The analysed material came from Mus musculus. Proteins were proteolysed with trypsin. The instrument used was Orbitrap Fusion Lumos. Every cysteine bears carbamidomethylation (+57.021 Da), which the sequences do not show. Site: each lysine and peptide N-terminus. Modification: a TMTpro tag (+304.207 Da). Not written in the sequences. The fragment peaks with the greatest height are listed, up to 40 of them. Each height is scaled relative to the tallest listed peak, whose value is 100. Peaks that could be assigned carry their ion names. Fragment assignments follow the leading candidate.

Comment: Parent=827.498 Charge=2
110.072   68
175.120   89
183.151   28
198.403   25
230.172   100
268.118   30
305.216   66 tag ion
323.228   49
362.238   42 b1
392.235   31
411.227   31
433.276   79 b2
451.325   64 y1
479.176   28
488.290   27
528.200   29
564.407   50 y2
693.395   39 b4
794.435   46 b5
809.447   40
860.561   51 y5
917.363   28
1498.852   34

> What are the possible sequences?
GAPYTPQALK, 0.99

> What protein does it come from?
Pleckstrin homology domain-containing family O member 1 (Plekho1, Q9JIY0), residues 249 to 258.

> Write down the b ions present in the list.
b1, b2, b4 and b5.